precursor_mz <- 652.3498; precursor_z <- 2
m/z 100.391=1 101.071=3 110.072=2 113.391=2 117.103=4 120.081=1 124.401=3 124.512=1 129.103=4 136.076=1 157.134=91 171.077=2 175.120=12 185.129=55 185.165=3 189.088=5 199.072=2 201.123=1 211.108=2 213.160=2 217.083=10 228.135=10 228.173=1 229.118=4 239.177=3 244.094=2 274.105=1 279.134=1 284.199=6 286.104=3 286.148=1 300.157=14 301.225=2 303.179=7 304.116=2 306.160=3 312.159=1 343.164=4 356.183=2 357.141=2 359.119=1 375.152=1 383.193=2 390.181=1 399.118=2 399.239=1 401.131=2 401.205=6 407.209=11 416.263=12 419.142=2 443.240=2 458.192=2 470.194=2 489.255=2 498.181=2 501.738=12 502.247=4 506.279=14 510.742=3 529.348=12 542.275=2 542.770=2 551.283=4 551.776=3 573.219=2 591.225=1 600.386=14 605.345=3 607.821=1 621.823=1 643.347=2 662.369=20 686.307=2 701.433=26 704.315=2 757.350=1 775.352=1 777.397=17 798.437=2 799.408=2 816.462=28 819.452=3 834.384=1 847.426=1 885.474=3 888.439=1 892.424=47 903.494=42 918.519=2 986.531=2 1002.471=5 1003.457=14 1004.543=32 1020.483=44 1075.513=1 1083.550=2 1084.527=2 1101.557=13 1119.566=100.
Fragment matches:
175.120 y1+
303.179 y2+
416.263 y3+
529.348 y4+
600.386 y5+
701.433 y6+
816.462 y7+
903.494 y8+
1004.543 y9+
1119.566 y10+
185.129 b2+
300.157 b3+
401.205 b4+
704.315 b7+
775.352 b8+
888.439 b9+
399.239 y3-NH3+
986.531 y9-H2O+
1101.557 y10-H2O+
551.283 y10-H2O++
551.776 y10-NH3++
607.821 y11-H2O++
383.193 b4-H2O+
686.307 b7-H2O+
157.134 a2+
643.347 p-H2O++
171.077 internal TS-H2O
189.088 internal TS
199.072 internal DT-H2O
201.123 internal ID-CO
217.083 internal DT
229.118 internal ID
286.104 internal DTS-H2O
304.116 internal DTS
375.152 internal SDTA
419.142 internal DTSD
101.071 imm(Q)
Best hit: AIDTSDTALLQR
Assignment confidence: 99%
Other contenders: none close
Calculated monoisotopic mass: 1302.6779 Da; Precursor error: +5.4 ppm; Explained intensity: 63%; Cleavages seen: 10 of 11; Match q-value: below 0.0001; Measured neutral mass: 1302.685 Da; Residues whose order the peaks leave open: A1-I2
Likely also present: ALVQDDGVVTMR [z=2] - b3+ 284.199, y2+ 306.160, y3+ 407.209, y4+ 506.279, y5+ 605.345, y6+ 662.369, y7+ 777.397, y8+ 892.424, y9+ 1020.483

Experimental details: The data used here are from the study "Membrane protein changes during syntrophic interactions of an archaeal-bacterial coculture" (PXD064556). Organisms in this study: Nitratidesulfovibrio vulgaris str. Hildenborough and Methanococcus maripaludis S2. Experimental condition: material: whole cells; medium: CCMA medium, anaerobic, 37 °C; time: stationary phase. Digestion protease: trypsin. MS2 spectra: HCD, acquired on Orbitrap Exploris 480.